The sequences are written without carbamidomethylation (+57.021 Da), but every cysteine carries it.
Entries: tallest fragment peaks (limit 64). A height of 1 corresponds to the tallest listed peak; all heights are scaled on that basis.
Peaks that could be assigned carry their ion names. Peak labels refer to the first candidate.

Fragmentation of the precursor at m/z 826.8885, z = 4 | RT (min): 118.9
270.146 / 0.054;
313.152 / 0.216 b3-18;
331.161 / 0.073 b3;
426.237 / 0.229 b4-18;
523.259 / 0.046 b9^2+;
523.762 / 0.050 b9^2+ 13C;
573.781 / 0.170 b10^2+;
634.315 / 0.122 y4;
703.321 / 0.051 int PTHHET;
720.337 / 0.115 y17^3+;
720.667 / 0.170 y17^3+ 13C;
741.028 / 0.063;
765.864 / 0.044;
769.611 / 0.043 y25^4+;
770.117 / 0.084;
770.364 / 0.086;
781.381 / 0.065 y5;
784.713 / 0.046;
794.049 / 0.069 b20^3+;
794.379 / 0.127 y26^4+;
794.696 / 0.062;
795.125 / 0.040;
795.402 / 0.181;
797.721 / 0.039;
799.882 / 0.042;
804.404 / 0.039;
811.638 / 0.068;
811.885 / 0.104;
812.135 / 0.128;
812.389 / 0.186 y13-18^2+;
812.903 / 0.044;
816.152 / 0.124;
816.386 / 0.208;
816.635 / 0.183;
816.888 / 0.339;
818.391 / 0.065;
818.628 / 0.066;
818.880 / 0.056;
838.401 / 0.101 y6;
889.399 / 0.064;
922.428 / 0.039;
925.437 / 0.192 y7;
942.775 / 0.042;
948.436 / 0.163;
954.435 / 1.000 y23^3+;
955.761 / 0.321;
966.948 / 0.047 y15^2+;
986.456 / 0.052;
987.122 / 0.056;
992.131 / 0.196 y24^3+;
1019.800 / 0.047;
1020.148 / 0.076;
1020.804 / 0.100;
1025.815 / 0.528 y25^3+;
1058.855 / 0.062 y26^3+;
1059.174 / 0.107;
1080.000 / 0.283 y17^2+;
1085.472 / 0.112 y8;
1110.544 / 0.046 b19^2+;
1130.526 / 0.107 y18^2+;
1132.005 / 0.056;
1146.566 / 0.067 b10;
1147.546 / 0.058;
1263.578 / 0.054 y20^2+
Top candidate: [+43.0058]-SVTLPTHHETPEYQRGETLCSGFCLWR
Certainty: medium, 80%

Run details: Sampled organism(s): Mus musculus. Recorded for this sample: run type: fraction series; strain: C57BL/6; material: cerebellum; extract: synaptosome fraction; treatment: DSSO cross-linking; fraction: SCX fraction 19. The protease used was trypsin. The measurements used LTQ Orbitrap Elite as the mass spectrometer and CID for fragmentation.